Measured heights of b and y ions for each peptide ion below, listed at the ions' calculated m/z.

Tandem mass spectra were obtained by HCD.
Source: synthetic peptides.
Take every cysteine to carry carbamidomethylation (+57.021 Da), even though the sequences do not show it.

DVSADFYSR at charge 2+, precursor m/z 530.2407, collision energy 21
```
(175.119 11) y1
(215.103 653) b2
(262.151 43) y2
(302.135 118) b3
(344.158 3) y5^2+
(373.172 21) b4
(379.677 3) y6^2+
(423.193 148) y7^2+
(425.214 75) y3
(472.727 15) y8^2+
(488.199 23) b5
(572.283 100) y4
(635.267 12) b6
(687.310 229) y5
(758.347 168) y6
(798.330 5) b7
(845.379 999) y7
(885.362 2) b8
```

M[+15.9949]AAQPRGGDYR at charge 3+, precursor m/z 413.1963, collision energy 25
```
(175.119 188) y1
(219.080 108) b2
(338.182 745) y2
(410.707 517) y7^2+
(474.736 265) y8^2+
(510.254 999) y9^2+
(545.773 624) y10^2+
```

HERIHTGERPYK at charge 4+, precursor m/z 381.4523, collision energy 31
```
(147.113 656) y1
(204.118 202) y3^2+
(212.109 399) b3^2+
(267.109 309) b2
(310.176 299) y2
(329.838 213) y8^3+
(337.180 834) b5^2+
(372.860 892) b9^3+
(405.211 799) b10^3+
(407.229 323) y3
(423.210 207) b3
(425.725 340) y7^2+
(459.565 958) b11^3+
(462.581 999) y11^3+
(480.736 483) b8^2+
(536.294 342) b4
(558.786 212) b9^2+
(607.313 383) b10^2+
(749.394 521) y6
(850.442 321) y7
```

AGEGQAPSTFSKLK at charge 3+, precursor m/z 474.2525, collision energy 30
```
(129.066 409) b2
(147.113 118) y1
(258.108 116) b3
(260.197 88) y2
(311.700 47) y5^2+
(315.130 165) b4
(362.224 28) y6^2+
(388.292 46) y3
(405.740 34) y7^2+
(443.188 123) b5
(454.266 706) y8^2+
(475.324 222) y4
(489.785 269) y9^2+
(514.226 100) b6
(553.814 23) y10^2+
(581.280 275) b12^2+
(582.325 278) y11^2+
(622.392 234) y5
(646.846 86) y12^2+
(675.357 241) y13^2+
(698.310 9) b8
(723.440 198) y6
(799.358 8) b9
(810.472 305) y7
(907.525 999) y8
(978.562 249) y9
(1163.642 19) y11
```